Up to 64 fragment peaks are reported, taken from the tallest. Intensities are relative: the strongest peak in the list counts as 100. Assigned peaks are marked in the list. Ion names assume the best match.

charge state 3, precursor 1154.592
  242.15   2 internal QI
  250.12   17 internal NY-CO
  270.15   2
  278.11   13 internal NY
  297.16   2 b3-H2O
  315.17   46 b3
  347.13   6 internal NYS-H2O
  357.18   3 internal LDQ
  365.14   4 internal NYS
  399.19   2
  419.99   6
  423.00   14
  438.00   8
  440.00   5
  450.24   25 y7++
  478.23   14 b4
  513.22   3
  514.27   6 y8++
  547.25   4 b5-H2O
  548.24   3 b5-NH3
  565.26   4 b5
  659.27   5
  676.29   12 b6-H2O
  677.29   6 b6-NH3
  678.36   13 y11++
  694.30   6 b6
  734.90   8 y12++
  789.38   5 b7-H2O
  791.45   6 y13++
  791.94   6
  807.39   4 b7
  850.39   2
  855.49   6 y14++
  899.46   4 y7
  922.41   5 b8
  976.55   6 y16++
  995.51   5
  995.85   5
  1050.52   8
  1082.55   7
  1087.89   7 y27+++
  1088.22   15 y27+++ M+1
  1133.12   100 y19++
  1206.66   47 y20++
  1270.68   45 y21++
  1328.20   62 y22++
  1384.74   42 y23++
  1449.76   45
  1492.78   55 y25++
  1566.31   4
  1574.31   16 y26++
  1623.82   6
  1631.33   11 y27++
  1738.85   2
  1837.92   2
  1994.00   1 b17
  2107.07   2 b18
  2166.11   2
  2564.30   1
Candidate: SINYSELDQFPSELEKLISQIQPEVNRER
Posterior probability: 0.99
Modifications: none
Formula: C151H241N41O52
Theoretical neutral mass: 3460.7474 Da
Bonds covered: 16 of 28
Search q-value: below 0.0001
Neutral mass: 3460.754 Da
Residues the ladder does not order: S1-I2, P11-E13, L14-E15, S19-I21, P23-R29

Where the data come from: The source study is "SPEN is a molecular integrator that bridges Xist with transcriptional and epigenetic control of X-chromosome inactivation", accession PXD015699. Organism: Mus musculus. Sample conditions: material: nuclear extract; extract: GFP-trap immunoprecipitate. Proteins were proteolysed with trypsin. Fragmentation was carried out by HCD, with Q Exactive HF-X as the instrument.